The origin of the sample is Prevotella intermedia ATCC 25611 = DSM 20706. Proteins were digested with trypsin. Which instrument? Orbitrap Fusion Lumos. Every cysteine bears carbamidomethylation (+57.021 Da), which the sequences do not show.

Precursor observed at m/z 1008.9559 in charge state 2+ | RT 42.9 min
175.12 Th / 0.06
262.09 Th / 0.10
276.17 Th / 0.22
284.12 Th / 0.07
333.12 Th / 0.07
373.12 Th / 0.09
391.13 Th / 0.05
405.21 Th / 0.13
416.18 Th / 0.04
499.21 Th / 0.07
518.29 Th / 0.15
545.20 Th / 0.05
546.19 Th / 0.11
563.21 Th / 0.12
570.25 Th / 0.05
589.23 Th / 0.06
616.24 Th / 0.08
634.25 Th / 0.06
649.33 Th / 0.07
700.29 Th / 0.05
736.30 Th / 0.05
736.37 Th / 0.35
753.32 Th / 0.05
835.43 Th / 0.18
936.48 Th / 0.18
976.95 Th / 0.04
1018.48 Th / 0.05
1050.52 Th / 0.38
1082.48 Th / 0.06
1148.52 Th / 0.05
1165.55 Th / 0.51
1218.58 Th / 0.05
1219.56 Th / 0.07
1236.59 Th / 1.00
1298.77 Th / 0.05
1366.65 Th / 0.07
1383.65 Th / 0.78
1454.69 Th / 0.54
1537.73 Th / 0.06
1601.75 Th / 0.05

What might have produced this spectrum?
ATENM[Oxidation]AFADNTVSMLETR - 0.99

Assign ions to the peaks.
- 175.12: y1
- 262.09: internal-NM[Oxidation]
- 276.17: y2
- 284.12: b3-18
- 333.12: internal-NM[Oxidation]A
- 373.12: internal-ENM[Oxidation]-18
- 391.13: internal-ENM[Oxidation]
- 405.21: y3
- 416.18: b4
- 499.21: b5-64
- 518.29: y4
- 545.20: b5-18
- 546.19: b5-17
- 563.21: b5
- 570.25: b6-64
- 616.24: b6-18
- 634.25: b6
- 649.33: y5
- 736.37: y6
- 835.43: y7
- 936.48: y8
- 1050.52: y9
- 1148.52: y10-17
- 1165.55: y10
- 1218.58: y11-18
- 1219.56: y11-17
- 1236.59: y11
- 1383.65: y12
- 1454.69: y13
- 1537.73: y14-64